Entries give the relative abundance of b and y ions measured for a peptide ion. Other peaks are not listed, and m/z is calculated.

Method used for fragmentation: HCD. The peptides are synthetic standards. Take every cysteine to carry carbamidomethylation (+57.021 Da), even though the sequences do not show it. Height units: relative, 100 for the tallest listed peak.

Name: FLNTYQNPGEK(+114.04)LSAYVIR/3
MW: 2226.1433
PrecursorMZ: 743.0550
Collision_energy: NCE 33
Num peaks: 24
175.119 23 y1
261.160 44 b2
288.203 14 y2
375.203 12 b3
387.271 17 y3
476.250 6 b4
532.317 6 y8^2
550.335 24 y4
621.372 27 y5
625.349 3 y10^2
673.875 97 y11^2
708.404 100 y6
730.896 11 y12^2
821.488 55 y7
876.457 5 y14^2
881.415 1 b7
926.981 4 y15^2
984.003 3 y16^2
1063.626 20 y8
1192.668 9 y9
1249.690 14 y10
1346.743 58 y11
1460.786 19 y12
1588.844 3 y13

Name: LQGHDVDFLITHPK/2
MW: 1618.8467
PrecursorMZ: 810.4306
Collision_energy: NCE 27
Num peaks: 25
242.150 17 b2
244.166 76 y2
299.171 6 b3
381.224 20 y3
436.230 14 b4
482.272 19 y4
551.257 19 b5
595.356 18 y5
650.326 18 b6
661.349 46 y11^2
688.852 21 b12^2
689.859 100 y12^2
708.440 14 y6
753.889 24 y13^2
765.353 22 b7
855.509 31 y7
912.421 10 b8
970.536 31 y8
1025.505 25 b9
1069.604 24 y9
1138.589 27 b10
1184.631 60 y10
1239.637 21 b11
1376.696 24 b12
1378.711 42 y12

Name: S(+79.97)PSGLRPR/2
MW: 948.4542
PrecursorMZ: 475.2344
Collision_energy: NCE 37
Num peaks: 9
175.119 21 y1
272.172 22 y2
299.693 10 y5^2
343.209 14 y6^2
391.735 100 y7^2
428.273 3 y3
541.357 2 y4
598.378 11 y5
685.410 11 y6

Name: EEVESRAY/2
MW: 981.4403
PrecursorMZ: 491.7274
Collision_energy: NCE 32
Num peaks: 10
182.081 7 y1
253.118 4 y2
259.092 22 b2
358.161 1 b3
362.685 6 y6^2
409.219 9 y3
496.251 82 y4
625.294 100 y5
724.362 54 y6
853.405 3 y7

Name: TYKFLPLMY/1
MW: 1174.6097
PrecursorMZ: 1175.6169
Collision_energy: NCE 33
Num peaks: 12
265.118 9 b2
313.122 24 y2
393.213 25 b3
426.206 3 y3
523.258 50 y4
540.282 100 b4
636.343 15 y5
653.366 84 b5
750.419 8 b6
863.503 7 b7
911.506 5 y7
994.543 10 b8

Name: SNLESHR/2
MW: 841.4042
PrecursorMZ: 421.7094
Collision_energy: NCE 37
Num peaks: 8
175.119 99 y1
202.082 88 b2
312.178 18 y2
315.166 5 b3
399.210 100 y3
528.253 72 y4
641.337 50 y5
755.379 3 y6

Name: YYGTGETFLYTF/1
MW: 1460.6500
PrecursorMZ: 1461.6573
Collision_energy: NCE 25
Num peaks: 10
430.197 9 y3
485.203 7 b4
671.267 15 b6
772.315 26 b7
791.397 9 y6
919.383 45 b8
1032.467 100 b9
1135.531 8 y10
1195.531 65 b10
1296.578 29 b11